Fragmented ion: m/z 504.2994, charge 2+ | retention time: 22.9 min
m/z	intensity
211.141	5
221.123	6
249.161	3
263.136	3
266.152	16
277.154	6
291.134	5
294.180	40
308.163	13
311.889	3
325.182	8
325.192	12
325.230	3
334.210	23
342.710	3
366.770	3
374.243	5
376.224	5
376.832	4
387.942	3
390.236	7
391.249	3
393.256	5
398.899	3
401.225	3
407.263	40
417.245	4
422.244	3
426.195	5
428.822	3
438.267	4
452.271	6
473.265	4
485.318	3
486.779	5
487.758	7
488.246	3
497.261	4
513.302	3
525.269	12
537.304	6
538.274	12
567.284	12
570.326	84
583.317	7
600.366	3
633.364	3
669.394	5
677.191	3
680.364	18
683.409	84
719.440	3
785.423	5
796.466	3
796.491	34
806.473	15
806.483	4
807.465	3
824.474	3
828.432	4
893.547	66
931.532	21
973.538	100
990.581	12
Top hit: NPILYLFK [99%]
Chemical formula: C51H78N10O11
Calculated mass: 1006.5852 Da
Precursor mass error: -0.9 ppm
Protein: Glycosyl transferase family 2 (Amuc_2081, B2UPB9)
Fragment annotation:
- 211.141: internal PI
- 277.154: y2-NH3
- 294.180: y2
- 308.163: b3-NH3
- 390.236: y3-NH3
- 407.263: y3
- 438.267: b4
- 537.304: internal LYLF
- 570.326: y4
- 583.317: b5-H2O
- 683.409: y5
- 796.491: y6
- 893.547: y7

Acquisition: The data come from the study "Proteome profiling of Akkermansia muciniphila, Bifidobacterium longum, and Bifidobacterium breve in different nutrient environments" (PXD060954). The sample was sourced from Akkermansia muciniphila ATCC BAA-835. Recorded for this sample: strain: ATCC BAA-835; treatment: monoculture; medium: BHI base medium; material: cell pellet; time: 24 h. Digest: trypsin. Instrument for these spectra: timsTOF Pro.